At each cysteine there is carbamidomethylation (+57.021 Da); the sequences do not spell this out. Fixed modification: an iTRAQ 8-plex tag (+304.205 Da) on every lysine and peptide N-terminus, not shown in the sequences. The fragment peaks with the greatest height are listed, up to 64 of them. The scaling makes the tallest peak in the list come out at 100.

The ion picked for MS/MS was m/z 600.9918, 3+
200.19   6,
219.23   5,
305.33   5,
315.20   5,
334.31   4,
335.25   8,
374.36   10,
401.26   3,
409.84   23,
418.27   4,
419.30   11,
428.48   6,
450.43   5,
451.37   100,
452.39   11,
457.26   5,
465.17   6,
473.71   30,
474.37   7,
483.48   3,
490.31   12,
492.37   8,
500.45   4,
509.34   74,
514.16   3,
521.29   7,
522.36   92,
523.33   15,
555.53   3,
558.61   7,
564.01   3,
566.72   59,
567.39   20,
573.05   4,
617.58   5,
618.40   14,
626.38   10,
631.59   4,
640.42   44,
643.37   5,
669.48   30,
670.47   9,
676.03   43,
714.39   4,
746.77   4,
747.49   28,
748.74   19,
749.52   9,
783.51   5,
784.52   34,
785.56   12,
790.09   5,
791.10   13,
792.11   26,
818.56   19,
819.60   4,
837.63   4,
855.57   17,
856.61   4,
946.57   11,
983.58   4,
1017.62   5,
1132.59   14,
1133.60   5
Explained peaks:
451.37,y1 +K
522.36,y2 +A
669.48,y3 +F
335.25,y3 2+
784.52,y4 +D
855.57,y5 +A
428.48,y5 2+
983.58,y6 +Q
492.37,y6 2+
419.30,b1 +N
490.31,b2 +A
618.40,b3 +Q
747.49,b4 +E
374.36,b4 2+
818.56,b5 +A
409.84,b5 2+
946.57,b6 +Q
473.71,b6 2+
1017.62,b7 +A
509.34,b7 2+
1132.59,b8 +D
566.72,b8 2+
640.42,b9 2+ +F
676.03,b10 2+ +A
500.45,b7-H2O 2+
452.39,y1 iso1
523.33,y2 iso1
670.47,y3 iso1
785.56,y4 iso1
819.60,b5 iso1
856.61,y5 iso1
1133.60,b8 iso1
Sequence: NAQEAQADFAK
Confidence: 0.99
Modifications: only the fixed ones
Error: -5.1 ppm
Intensity explained: 78%
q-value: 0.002
Protein match: AH receptor-interacting protein (Aip, Q5FWY5)
Location: 280-290
Observed mass: 1799.954 Da

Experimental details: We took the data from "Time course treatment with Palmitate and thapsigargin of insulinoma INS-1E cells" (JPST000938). In terms of species, the sample is from Rattus rattus. Conditions of this sample: material: INS-1E insulinoma cells; strain: INS-1E. The digestion used trypsin. Fragment spectra were generated by CID and measured on LTQ Orbitrap Velos. Fragment m/z values are accurate only to about 0.5.